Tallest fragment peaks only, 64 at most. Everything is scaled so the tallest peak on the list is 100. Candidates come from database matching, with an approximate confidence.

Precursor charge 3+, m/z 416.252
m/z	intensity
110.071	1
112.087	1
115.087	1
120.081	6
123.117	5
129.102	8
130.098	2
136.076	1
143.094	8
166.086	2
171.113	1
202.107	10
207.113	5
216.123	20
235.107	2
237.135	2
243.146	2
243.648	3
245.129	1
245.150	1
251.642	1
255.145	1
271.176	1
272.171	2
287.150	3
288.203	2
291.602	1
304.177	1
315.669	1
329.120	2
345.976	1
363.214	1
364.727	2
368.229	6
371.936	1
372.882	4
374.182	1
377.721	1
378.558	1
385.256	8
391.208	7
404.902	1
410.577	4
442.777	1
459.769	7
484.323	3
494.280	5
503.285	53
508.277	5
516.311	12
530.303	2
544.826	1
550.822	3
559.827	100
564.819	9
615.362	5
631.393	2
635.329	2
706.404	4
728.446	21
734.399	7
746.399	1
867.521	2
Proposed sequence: KSFRPFVPRL
Match probability: 0.99
Monoisotopic mass: 1245.7346 Da; Explained intensity: 50%; Backbone bonds with an ion: 8 of 9; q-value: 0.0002; From protein: Lipopolysaccharide-binding protein (LBP, P18428); Measured neutral mass: 1245.734 Da; Order not fixed by the main ion series: R9-L10
Matched peaks:
imm. R-17	112.087
imm. F	120.081
internal SF-28	207.113
internal SF	235.107
internal PF	245.129
b4-17(2+)	251.642
y2-17	271.176
y2	288.203
internal FR	304.177
y6(2+)	364.727
y3-17	368.229
y3	385.256
internal SFR	391.208
precursor-17(3+)	410.577
y7(2+)	442.777
y4	484.323
y8(2+)	516.311
y9-18(2+)	550.822
y9(2+)	559.827
y5	631.393
y6	728.446
b6-17	746.399
y7-17	867.521

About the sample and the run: The biological source of the sample is Homo sapiens. Conditions of this sample: extract: HLA-I bound peptides (immunoprecipitation). Proteolytic digestion was not part of the sample preparation. The measurements used Orbitrap Fusion Lumos as the mass spectrometer and HCD for fragmentation.